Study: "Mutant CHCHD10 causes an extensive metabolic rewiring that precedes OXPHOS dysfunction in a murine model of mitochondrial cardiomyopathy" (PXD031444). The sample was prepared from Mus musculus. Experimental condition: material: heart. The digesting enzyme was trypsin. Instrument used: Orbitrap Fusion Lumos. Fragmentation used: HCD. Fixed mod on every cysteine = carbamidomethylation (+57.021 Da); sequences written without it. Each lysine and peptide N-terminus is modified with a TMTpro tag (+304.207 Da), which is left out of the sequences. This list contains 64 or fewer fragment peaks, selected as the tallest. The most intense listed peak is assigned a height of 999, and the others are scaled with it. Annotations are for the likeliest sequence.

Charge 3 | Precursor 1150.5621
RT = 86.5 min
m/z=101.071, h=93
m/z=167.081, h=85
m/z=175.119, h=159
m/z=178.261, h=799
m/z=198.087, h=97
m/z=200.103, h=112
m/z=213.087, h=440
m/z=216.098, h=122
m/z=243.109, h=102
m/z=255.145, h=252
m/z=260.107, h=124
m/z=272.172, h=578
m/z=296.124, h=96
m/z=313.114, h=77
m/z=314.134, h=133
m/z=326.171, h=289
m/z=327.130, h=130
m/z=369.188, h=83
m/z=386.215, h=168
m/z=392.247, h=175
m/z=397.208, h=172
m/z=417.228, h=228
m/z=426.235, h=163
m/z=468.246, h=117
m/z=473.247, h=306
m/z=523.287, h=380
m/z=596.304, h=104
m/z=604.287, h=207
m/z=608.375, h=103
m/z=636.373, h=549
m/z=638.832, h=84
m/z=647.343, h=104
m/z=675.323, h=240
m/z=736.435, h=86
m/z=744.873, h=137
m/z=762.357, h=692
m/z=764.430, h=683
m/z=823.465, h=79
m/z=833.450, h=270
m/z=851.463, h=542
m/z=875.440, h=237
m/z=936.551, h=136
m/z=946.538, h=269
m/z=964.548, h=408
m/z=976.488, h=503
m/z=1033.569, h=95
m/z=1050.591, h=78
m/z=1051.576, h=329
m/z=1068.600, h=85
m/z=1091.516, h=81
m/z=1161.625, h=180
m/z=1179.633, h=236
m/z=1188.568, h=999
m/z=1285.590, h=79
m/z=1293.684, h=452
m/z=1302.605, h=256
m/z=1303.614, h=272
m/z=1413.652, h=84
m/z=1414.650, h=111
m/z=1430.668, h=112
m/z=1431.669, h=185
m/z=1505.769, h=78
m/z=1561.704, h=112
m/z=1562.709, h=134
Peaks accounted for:
imm. Q 101.071
y1+ 175.119
QS-H2O internal 198.087
AQ internal 200.103
PD internal 213.087
QS internal 216.098
QN internal 243.109
y2-NH3+ 255.145
QM internal 260.107
y2+ 272.172
PDT-H2O internal 296.124
PDT internal 314.134
PDL internal 326.171
NPD internal 327.130
y3-NH3+ 369.188
y3+ 386.215
b1+ 392.247
PDLA internal 397.208
PDLAA internal 468.246
y4+ 473.247
b2+ 523.287
PDLAAQ internal 596.304
y5+ 604.287
a3+ 608.375
b3+ 636.373
y6+ 675.323
a4+ 736.435
y7+ 762.357
b4+ 764.430
a5+ 823.465
b5-H2O+ 833.450
b5+ 851.463
y8+ 875.440
a6+ 936.551
b6-H2O+ 946.538
b6+ 964.548
y9+ 976.488
b7-H2O+ 1033.569
b7+ 1051.576
y10+ 1091.516
b8-H2O+ 1161.625
b8+ 1179.633
y11+ 1188.568
y12-NH3+ 1285.590
b9+ 1293.684
y12+ 1302.605
y12+ M+1 1303.614
y13-NH3+ 1413.652
y13-NH3+ M+1 1414.650
y13+ 1430.668
y13+ M+1 1431.669
b11+ 1505.769
y14+ 1561.704
y14+ M+1 1562.709
Sequence: SMLQSLSQNPDLAAQMQNPDTLSAMSNPR (secure)
Mods: only the fixed ones
Molecular formula: C136[13C]7H238N40[15N]2O50S3
Precursor error: -1.9 ppm
Cleavages seen: 24 of 28
Neutral mass: 3448.664 Da
Order not shown by the fragments: P10-D11, L12-Q15